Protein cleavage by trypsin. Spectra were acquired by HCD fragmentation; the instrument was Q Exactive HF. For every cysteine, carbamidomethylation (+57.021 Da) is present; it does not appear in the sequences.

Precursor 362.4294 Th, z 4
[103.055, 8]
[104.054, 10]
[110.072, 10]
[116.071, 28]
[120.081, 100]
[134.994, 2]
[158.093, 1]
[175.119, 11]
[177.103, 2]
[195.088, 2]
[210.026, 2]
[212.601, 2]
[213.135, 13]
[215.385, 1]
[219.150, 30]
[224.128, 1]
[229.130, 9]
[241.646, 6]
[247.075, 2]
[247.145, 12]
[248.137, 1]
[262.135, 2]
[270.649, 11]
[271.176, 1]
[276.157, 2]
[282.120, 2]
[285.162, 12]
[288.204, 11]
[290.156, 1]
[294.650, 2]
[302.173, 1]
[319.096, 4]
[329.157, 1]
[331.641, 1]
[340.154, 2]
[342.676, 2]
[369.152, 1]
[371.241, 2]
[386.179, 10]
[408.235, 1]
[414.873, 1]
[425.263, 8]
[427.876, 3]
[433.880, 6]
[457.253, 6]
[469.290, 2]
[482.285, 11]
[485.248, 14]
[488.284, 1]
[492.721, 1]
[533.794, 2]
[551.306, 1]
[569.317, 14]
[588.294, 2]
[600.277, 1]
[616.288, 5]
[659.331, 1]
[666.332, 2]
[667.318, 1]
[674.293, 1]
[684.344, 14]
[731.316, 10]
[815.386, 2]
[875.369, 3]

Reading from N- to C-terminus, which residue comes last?
R = arginine.

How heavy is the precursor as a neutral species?
Neutral mass = 4 × (m/z − 1.00728) = 1445.688 Da.

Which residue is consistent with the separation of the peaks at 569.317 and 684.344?
The gap is 115.027, which matches aspartate (D), residue mass 115.027.

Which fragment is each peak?
175.119: y1 | 288.204: y2 | 425.263: y3 | 213.135: y3^2 | 482.285: y4 | 241.646: y4^2 | 569.317: y5 | 285.162: y5^2 | 684.344: y6 | 342.676: y6^2 | 815.386: y7 | 414.873: y11^3 | 433.880: y12^3 | 158.093: y1-NH3 | 271.176: y2-NH3 | 408.235: y3-NH3 | 551.306: y5-H2O | 276.157: y5-H2O^2 | 666.332: y6-H2O | 667.318: y6-NH3 | 177.103: a2 | 195.088: internal GH | 247.075: internal MD | 282.120: internal SGH | 329.157: internal GRD | 386.179: internal GGRD | 104.054: imm(M) | 110.072: imm(H) | 120.081: imm(F)

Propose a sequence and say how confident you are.
- FGGRDVMDSGHLR [99%]